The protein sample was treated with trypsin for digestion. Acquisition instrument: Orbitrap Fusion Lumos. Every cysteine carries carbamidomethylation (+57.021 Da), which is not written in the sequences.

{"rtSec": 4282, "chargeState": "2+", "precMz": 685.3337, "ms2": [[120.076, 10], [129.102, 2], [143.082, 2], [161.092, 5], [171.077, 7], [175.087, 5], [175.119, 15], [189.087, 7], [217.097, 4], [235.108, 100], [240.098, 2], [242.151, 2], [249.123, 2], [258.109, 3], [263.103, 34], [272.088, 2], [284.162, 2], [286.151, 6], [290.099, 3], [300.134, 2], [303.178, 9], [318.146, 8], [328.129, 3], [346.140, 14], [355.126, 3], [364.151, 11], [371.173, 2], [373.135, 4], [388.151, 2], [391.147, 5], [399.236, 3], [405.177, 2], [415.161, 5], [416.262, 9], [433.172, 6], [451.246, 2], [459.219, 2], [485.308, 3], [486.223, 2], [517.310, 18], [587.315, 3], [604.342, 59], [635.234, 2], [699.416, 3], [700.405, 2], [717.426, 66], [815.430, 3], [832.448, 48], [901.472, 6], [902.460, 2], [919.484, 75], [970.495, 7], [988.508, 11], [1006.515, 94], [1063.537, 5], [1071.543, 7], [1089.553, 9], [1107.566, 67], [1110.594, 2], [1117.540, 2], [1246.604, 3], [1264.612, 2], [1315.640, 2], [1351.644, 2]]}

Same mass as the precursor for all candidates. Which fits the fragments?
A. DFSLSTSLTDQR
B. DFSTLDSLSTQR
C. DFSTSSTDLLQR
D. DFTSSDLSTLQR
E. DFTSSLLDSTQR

DFTSSDLSTLQR, labeled D.

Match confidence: 99%
Ion assignments:
* 161.092 = TS-CO internal
* 171.077 = TS-H2O internal
* 175.119 = y1
* 189.087 = TS internal
* 235.108 = a2
* 242.151 = LQ internal
* 249.123 = FT internal
* 263.103 = b2
* 272.088 = SSD-H2O internal
* 286.151 = y2-NH3
* 290.099 = SSD internal
* 303.178 = y2
* 346.140 = b3-H2O
* 364.151 = b3
* 391.147 = TSSD internal
* 399.236 = y3-NH3
* 416.262 = y3
* 433.172 = b4-H2O
* 517.310 = y4
* 587.315 = y5-NH3
* 604.342 = y5
* 635.234 = b6-H2O
* 699.416 = y6-H2O
* 700.405 = y6-NH3
* 717.426 = y6
* 815.430 = y7-NH3
* 832.448 = y7
* 901.472 = y8-H2O
* 902.460 = y8-NH3
* 919.484 = y8
* 988.508 = y9-H2O
* 1006.515 = y9
* 1089.553 = y10-H2O
* 1107.566 = y10